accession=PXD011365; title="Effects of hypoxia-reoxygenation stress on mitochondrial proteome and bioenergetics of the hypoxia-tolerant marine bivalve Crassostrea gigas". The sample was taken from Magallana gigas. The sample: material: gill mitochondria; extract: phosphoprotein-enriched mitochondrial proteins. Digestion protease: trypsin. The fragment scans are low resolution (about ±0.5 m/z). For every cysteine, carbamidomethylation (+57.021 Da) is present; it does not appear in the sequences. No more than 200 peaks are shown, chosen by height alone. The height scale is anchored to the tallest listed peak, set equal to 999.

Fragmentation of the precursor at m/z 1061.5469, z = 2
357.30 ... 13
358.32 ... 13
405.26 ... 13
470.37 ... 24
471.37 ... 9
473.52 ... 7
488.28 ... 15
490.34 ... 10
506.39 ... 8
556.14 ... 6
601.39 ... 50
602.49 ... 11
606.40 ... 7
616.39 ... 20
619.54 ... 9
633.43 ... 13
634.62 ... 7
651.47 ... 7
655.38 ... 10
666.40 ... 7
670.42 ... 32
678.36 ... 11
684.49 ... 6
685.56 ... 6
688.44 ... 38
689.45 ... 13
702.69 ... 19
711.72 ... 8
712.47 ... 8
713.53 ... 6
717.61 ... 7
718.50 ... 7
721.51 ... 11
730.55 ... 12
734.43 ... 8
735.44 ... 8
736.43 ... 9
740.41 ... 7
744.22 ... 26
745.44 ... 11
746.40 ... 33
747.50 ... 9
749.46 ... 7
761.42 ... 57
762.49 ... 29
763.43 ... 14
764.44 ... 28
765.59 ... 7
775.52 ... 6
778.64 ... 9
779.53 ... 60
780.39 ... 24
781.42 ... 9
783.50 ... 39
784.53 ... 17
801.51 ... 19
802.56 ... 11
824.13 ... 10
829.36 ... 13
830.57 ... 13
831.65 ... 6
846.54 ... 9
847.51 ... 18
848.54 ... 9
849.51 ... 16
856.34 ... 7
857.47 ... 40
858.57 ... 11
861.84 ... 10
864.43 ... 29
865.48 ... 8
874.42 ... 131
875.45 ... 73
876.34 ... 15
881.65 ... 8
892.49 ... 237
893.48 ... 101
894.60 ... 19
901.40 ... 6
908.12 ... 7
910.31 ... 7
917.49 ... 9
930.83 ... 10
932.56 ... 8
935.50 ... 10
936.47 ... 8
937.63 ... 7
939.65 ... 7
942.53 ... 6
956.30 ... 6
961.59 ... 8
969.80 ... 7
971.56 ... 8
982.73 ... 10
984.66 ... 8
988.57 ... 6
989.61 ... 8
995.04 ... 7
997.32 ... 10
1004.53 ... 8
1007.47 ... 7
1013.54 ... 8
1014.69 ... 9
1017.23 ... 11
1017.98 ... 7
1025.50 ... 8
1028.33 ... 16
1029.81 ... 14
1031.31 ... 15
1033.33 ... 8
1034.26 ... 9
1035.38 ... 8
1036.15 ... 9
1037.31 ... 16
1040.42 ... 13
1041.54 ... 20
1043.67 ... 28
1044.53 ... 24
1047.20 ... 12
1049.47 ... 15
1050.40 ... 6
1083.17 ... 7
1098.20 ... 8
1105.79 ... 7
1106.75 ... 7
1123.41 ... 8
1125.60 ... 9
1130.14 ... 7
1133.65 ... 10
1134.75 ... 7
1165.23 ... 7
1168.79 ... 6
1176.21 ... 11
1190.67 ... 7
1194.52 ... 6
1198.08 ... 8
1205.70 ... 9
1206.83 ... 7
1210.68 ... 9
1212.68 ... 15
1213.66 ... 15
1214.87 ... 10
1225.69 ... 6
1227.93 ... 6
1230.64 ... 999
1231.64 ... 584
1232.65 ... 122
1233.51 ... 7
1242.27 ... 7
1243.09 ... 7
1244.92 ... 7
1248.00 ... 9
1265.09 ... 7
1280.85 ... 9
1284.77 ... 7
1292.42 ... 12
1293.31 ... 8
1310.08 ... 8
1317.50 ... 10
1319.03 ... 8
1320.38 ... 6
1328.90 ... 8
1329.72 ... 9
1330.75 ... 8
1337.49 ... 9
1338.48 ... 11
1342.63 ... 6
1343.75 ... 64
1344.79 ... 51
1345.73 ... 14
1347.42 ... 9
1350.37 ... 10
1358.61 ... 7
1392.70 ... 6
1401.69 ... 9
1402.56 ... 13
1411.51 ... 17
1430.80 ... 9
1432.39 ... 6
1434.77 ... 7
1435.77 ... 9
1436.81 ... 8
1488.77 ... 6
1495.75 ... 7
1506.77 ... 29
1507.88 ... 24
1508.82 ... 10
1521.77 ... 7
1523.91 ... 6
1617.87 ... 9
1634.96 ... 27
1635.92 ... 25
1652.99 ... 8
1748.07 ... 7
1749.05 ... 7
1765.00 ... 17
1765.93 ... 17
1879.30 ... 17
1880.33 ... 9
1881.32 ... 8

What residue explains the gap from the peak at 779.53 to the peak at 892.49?
The step is 112.96; leucine or isoleucine (L/I) has residue mass 113.08 and matches it.

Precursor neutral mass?
Applying (m/z − 1.00728) × 2 yields 2121.079 Da.

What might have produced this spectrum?
CITIQYIPPTDVSYINPK - 99%

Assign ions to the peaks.
1230.64 y_11, 1343.75 y_12, 1506.77 y_13, 1634.96 y_14, 779.53 b_6, 892.49 b_7, 470.37 b_4-H2O, 761.42 b_6-H2O, 864.43 a_7, 874.42 b_7-H2O or y_15^2, 780.39 b_6+i, 893.48 b_7+i, 1231.64 y_11+i, 1344.79 y_12+i, 1507.88 y_13+i, 1635.92 y_14+i